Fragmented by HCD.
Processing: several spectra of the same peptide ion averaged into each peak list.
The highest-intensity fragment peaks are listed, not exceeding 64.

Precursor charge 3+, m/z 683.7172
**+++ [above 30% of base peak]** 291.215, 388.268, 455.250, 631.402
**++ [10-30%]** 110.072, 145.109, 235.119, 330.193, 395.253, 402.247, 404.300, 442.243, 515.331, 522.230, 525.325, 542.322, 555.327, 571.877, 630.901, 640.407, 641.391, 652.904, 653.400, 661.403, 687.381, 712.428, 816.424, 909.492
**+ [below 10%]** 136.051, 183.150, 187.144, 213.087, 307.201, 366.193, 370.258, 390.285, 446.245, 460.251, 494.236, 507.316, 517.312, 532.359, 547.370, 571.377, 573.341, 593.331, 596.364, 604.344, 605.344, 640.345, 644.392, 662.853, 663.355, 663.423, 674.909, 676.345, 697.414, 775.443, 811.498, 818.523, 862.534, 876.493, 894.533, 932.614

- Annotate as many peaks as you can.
  291.22  y1
388.27  y2
525.33  y3
596.36  y4
697.41  y5
909.49  y7
455.25  y7(2+)
395.25  b2
542.32  b3
641.39  b4
712.43  b5
811.50  b6
370.26  y2-H2O
507.32  y3-H2O
446.25  y7-H2O(2+)
894.53  b7-H2O
213.09  internal DP
235.12  internal HP
522.23  internal PDTAH
110.07  immonium H
145.11  tag ion

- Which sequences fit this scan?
  1. (+144.10)-LHFVAVTLDPDTAHPK(+144.10) (near certain, 99%)